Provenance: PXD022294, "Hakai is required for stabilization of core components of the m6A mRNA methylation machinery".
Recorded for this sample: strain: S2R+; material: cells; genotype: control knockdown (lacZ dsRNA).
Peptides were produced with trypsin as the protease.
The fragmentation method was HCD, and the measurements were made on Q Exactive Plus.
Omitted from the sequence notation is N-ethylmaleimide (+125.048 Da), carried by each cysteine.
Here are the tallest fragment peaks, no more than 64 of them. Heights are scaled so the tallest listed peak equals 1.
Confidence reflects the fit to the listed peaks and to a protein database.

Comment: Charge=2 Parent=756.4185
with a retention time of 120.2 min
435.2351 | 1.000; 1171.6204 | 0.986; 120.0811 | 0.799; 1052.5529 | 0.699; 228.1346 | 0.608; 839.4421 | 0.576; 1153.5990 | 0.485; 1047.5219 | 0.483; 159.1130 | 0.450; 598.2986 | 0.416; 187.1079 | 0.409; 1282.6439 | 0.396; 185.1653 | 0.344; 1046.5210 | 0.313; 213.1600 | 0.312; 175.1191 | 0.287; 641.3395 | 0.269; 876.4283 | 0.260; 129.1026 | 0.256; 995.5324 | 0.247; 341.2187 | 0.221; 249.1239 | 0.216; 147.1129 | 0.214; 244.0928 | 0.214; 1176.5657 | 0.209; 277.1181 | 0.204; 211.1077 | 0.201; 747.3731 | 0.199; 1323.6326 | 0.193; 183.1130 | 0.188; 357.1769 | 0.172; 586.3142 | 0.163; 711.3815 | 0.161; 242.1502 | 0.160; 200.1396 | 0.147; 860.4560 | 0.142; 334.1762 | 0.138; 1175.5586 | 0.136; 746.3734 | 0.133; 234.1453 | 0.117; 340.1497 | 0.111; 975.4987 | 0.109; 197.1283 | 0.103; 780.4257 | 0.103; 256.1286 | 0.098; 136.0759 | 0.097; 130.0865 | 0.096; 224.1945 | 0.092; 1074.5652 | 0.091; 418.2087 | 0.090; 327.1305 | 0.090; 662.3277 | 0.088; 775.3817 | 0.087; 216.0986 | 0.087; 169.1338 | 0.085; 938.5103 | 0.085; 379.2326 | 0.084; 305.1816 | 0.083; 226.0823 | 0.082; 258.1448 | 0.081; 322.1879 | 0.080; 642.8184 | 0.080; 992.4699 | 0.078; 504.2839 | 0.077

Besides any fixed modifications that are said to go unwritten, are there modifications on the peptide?
None.

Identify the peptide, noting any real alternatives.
{"VLQPVVTEDAELAK": "99%"}

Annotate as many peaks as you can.
m/z 129.10: y1-H2O
m/z 130.09: y1-NH3
m/z 147.11: y1
m/z 185.17: a2
m/z 200.14: y2-H2O
m/z 213.16: b2
m/z 341.22: b3
m/z 586.31: y11²⁺
m/z 641.34: y12-H2O²⁺
m/z 775.38: y7
m/z 876.43: y8
m/z 975.50: y9
m/z 1052.55: b10
m/z 1074.57: y10
m/z 1153.60: y11-H2O
m/z 1171.62: y11
m/z 1282.64: y12-NH3
Apparently also in the isolation window: LNETGGVQLYPYR (2+, m/z 755.39): y1 175.12, b2 228.13, b3 357.18, y3 435.24, y4 598.30, y5 711.38, y6 839.44, y7 938.51, y8 995.53